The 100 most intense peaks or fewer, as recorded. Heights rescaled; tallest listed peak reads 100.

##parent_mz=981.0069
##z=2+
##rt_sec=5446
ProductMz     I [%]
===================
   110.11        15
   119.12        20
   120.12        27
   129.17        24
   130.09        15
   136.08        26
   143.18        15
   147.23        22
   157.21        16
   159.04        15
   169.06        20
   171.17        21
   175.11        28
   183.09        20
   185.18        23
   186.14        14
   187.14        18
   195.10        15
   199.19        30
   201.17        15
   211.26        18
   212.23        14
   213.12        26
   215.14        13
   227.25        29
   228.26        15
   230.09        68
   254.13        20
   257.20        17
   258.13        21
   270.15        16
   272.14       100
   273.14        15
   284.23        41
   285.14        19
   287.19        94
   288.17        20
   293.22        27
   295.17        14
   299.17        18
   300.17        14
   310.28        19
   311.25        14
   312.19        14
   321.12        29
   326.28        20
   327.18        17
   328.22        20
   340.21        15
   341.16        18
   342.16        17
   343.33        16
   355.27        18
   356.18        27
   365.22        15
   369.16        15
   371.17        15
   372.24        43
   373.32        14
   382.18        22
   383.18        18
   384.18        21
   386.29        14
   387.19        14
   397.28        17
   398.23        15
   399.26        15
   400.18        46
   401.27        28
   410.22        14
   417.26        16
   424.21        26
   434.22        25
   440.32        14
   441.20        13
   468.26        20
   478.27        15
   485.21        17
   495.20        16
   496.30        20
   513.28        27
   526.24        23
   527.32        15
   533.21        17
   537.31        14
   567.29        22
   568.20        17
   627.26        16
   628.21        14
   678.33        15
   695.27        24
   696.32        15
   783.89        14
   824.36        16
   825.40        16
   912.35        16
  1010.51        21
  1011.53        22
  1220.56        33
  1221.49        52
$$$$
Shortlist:
#1 TQGLLLDPIWEQE(me)NYK, probable, 90%
Chemical formula: C90H137N21O28
Monoisotopic mass: 1959.9942 Da
Intensity explained: 28%
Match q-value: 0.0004
Taxon: Salmonella phage
Neutral mass: 1959.999 Da
Annotated peaks: y1 +K (147.23), y2 +Y (310.28), y3 +N (424.21), y4 +E(me) (567.29), y5 +Q (695.27), y6 +E (824.36), y7 +W (1010.51), y9 +PI (1220.56), b2 +TQ (230.09), b3 +G (287.19), b4 +L (400.18), b5 +L (513.28), y5-NH3 (678.33), b2-NH3 (213.12), b3-NH3 (270.15), b4-H2O (382.18), b5-H2O (495.20), b5-NH3 (496.30), a4 (372.24), imm. Y (136.08), imm. W (159.04)

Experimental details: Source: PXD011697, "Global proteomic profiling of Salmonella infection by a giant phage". The sample material stems from Salmonella phage SPN3US. enzyme=trypsin. Instrument = Orbitrap Fusion Lumos. Fragment masses are of low resolution, good to about 0.5 m/z.